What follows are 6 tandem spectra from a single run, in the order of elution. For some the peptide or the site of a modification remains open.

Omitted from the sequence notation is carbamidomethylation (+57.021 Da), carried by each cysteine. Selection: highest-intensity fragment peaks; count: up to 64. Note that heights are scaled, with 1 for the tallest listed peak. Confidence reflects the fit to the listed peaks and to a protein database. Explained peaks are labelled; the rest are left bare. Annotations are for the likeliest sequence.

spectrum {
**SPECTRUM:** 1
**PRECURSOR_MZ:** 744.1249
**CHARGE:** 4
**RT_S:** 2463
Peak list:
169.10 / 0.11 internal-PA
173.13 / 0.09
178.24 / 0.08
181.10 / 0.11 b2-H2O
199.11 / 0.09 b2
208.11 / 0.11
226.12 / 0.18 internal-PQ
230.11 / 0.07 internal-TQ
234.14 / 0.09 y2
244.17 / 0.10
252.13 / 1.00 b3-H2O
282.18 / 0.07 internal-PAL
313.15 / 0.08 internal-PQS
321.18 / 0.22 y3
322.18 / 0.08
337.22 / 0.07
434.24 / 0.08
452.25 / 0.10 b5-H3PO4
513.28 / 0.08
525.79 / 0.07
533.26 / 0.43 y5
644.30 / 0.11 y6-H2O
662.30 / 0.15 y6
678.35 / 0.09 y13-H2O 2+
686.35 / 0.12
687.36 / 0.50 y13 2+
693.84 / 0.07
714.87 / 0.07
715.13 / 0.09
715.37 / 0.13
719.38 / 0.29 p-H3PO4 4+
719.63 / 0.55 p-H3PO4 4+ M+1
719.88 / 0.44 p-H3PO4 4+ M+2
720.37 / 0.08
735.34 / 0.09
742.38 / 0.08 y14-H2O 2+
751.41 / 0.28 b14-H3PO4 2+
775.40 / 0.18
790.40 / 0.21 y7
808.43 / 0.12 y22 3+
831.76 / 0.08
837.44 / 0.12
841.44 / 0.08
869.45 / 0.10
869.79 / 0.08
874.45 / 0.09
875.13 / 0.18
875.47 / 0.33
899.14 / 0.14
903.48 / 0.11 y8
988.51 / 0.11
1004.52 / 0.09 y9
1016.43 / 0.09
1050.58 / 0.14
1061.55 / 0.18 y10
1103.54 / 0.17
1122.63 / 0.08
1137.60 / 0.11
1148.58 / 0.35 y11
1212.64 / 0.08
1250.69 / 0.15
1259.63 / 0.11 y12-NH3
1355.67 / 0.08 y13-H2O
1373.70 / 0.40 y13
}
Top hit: TPALS[+79.9663]PQRPLTTQQPQSGTLKEPDSSK selected as M+1
ID confidence: 45%
Other contenders: T[+79.9663]PALSPQRPLTTQQPQSGTLKEPDSSK selected as M+1 (prob. 30%); TPALSPQRPLT[+79.9663]TQQPQSGTLKEPDSSK selected as M+1 (prob. 5%); TPALSPQRPLTT[+79.9663]QQPQSGTLKEPDSSK selected as M+1 (prob. 5%)

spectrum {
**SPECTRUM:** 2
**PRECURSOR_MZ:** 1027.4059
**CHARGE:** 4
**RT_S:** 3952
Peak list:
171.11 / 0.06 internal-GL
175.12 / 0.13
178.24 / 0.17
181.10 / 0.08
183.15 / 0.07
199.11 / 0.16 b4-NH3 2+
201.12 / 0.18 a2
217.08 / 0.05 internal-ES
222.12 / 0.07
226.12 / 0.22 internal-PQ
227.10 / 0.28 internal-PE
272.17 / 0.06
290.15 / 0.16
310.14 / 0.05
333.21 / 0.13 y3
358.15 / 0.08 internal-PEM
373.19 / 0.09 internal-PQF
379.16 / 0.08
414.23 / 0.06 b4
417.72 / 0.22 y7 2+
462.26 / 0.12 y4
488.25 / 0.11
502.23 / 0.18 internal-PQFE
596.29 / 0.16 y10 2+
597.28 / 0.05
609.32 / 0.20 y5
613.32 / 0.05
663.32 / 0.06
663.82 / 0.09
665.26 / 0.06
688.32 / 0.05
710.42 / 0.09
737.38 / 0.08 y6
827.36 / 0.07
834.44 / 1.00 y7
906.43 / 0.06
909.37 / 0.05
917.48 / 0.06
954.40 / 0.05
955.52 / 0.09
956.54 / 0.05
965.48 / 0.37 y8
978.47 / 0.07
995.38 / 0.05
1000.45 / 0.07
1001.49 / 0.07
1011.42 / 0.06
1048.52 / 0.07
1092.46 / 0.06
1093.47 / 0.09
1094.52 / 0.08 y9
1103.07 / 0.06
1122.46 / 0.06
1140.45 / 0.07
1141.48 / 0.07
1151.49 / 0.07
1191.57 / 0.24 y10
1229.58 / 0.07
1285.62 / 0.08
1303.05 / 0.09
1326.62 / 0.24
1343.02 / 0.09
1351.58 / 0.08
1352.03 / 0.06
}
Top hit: DLKGPS[+79.9663]SQEDESGGLEDS[+79.9663]PDRGACST[+79.9663]PEMPQFESVK
ID confidence: 10%
Other contenders: DLKGPSS[+79.9663]QEDESGGLEDS[+79.9663]PDRGACST[+79.9663]PEMPQFESVK (prob. 10%); DLKGPS[+79.9663]SQEDESGGLEDS[+79.9663]PDRGACS[+79.9663]TPEMPQFESVK (prob. 5%); DLKGPS[+79.9663]S[+79.9663]QEDESGGLEDS[+79.9663]PDRGACSTPEMPQFESVK (prob. 5%)

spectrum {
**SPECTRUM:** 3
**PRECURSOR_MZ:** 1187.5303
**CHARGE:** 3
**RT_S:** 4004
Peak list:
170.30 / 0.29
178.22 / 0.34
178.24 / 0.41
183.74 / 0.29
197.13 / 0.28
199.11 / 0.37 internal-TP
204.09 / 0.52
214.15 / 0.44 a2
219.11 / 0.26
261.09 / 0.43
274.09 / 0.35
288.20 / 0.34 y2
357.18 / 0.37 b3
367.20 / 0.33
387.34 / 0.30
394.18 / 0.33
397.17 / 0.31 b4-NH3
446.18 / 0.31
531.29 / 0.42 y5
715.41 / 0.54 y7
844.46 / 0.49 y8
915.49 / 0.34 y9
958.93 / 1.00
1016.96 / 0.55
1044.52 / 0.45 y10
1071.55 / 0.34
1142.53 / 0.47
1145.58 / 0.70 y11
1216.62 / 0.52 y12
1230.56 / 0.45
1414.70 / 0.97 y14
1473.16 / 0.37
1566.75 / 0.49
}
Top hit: QIN[+0.9840]GAT[+79.9663]CSIEEEKESEASTPTATEAEALGGELR selected as M+1
ID confidence: 80%

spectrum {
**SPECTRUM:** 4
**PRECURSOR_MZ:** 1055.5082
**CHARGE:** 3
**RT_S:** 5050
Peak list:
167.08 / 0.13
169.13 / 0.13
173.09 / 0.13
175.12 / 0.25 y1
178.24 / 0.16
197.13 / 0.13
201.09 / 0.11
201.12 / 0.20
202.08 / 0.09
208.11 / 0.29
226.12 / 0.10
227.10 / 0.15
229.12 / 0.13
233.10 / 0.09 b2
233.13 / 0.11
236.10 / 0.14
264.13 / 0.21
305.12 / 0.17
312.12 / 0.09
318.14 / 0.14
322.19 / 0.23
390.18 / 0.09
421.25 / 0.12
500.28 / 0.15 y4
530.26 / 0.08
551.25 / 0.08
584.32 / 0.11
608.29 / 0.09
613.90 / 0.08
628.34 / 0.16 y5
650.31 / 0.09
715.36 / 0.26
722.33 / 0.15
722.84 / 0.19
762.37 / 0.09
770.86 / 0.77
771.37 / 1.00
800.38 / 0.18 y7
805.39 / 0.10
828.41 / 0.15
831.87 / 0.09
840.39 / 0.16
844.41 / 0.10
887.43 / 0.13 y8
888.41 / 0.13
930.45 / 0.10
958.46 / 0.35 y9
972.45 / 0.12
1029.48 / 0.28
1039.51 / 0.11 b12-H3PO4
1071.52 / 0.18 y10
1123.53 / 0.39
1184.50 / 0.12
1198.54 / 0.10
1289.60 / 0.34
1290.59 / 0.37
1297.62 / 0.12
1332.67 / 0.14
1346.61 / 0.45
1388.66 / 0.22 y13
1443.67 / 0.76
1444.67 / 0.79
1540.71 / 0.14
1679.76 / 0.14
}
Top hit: TMAT[+79.9663]AALAASPAPVSNLQGPYLASGDQPLDR selected as M+1
ID confidence: 45%
Other contenders: TMATAALAAS[+79.9663]PAPVSNLQGPYLASGDQPLDR selected as M+1 (prob. 15%); T[+79.9663]MATAALAASPAPVSNLQGPYLASGDQPLDR selected as M+1 (prob. 15%); TMAT[+79.9663]AALAASPAPVSN[+0.9840]LQGPYLASGDQPLDR (prob. 10%)

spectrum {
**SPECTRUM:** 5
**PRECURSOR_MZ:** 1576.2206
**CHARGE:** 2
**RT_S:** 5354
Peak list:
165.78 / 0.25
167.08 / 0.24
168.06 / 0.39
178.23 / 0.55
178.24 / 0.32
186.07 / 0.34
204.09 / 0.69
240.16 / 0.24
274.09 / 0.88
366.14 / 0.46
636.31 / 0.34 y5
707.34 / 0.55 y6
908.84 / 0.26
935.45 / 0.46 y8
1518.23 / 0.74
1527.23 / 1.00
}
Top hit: KKSEPSS[+79.9663]PDHGSSAIEQDLAALDAEMTQK selected as M+1
ID confidence: 15%
Other contenders: KKS[+79.9663]EPSSPDHGSSAIEQDLAALDAEMTQK selected as M+1 (prob. 15%); KKSEPSSPDHGSS[+79.9663]AIEQDLAALDAEMTQK selected as M+1 (prob. 10%); KKSEPSSPDHGS[+79.9663]SAIEQDLAALDAEMTQK selected as M+1 (prob. 10%)

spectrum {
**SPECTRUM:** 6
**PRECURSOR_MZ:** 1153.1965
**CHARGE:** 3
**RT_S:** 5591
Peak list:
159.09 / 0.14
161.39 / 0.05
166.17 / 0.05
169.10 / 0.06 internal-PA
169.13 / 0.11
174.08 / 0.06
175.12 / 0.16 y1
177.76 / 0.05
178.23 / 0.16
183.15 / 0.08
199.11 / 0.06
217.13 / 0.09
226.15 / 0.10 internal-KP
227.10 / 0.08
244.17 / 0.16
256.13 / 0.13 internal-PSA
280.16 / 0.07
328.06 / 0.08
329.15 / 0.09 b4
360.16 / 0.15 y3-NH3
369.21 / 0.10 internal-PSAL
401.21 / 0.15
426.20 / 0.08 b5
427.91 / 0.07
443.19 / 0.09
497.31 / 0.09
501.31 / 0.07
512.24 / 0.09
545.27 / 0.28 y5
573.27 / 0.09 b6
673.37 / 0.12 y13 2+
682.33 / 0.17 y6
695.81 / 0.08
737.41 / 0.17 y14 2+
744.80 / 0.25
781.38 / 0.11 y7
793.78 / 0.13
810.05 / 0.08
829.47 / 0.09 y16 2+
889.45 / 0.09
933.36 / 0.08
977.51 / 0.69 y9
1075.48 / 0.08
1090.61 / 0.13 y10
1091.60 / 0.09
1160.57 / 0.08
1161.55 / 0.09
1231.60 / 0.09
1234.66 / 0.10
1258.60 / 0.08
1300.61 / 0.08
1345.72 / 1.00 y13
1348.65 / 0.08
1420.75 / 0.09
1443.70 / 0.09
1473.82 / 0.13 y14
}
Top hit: AAADPFDTS[+79.9663]S[+79.9663]GS[+79.9663]VQLIAIKPSALPVVHPASDR
ID confidence: 30%
Other contenders: AAADPFDT[+79.9663]S[+79.9663]SGS[+79.9663]VQLIAIKPSALPVVHPASDR (prob. 20%); AAADPFDT[+79.9663]S[+79.9663]S[+79.9663]GSVQLIAIKPSALPVVHPASDR (prob. 20%); AAADPFDT[+79.9663]SS[+79.9663]GS[+79.9663]VQLIAIKPSALPVVHPASDR (prob. 15%)

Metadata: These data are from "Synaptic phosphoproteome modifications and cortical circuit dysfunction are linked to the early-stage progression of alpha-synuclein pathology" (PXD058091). The biological material was derived from Mus musculus. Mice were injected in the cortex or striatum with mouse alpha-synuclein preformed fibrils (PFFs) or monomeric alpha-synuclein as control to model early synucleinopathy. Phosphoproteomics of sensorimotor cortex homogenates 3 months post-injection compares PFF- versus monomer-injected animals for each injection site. The sample: strain: C57; material: sensorimotor cortex homogenate; treatment: alpha-synuclein preformed fibrils; time: 3 months post-injection; extract: phosphopeptide enrichment (PolyMAC). Protein digestion was performed with trypsin. Mass spectrometer: Orbitrap Fusion Lumos. Fragmentation method: HCD.